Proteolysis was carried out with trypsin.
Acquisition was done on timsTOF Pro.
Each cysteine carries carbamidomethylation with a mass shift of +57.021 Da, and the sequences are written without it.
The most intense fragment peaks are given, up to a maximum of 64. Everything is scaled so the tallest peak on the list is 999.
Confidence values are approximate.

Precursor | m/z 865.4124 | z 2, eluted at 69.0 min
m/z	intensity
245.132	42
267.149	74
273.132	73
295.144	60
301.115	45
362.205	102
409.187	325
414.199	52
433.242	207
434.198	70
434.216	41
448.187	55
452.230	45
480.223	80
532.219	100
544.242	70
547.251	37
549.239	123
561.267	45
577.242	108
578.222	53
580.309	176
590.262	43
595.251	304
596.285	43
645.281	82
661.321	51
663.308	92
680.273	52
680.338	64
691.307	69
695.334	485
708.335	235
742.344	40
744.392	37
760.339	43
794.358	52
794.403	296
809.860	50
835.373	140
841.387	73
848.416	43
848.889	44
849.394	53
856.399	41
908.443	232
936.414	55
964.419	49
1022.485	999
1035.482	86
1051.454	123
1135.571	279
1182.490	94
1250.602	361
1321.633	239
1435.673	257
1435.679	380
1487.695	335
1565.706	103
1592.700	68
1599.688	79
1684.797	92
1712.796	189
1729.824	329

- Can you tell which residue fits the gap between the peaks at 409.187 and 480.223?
  Between the peaks lies a gap of 71.036, matching alanine (A), for which the residue mass is 71.037.

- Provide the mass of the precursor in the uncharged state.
  That works out to 1728.810 Da: (m/z − 1.00728) × 2.

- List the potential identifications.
  FFNADINNVDFANTK
Confidence in the match: confident, 99%
Other contenders: nothing close

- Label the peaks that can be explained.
  a2 at 267.149; b2 at 295.144; int NAD at 301.115; y3 at 362.205; b3 at 409.187; int NADI at 414.199; y4 at 433.242; a4 at 452.230; b4 at 480.223; b5-H2O at 577.242; b5-NH3 at 578.222; y5 at 580.309; b5 at 595.251; y12^2+ at 661.321; a6 at 680.338; b6-NH3 at 691.307; y6 at 695.334; b6 at 708.335; y7 at 794.403; precursor-H2O^2+ at 856.399; y8 at 908.443; b8 at 936.414; y9 at 1022.485; b9 at 1035.482; y10 at 1135.571; y11 at 1250.602; y12 at 1321.633; y13 at 1435.679; b14-H2O at 1565.706; precursor at 1729.824

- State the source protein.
  Protein Z-dependent protease inhibitor isoform X1 (LOC106596263, A0A1S3QUH2, Salmo salar), residues 144 to 158 (other genes whose proteins hold it: 1).

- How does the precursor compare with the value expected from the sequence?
  m/z calculated: 865.4127. Resulting error: -0.3 ppm.

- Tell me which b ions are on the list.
  b2, b3, b4, b5, b6, b8 and b9.

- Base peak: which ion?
  What appears at m/z 1022.485 is y9, namely the last 9 residues (NNVDFANTK), charge 1+.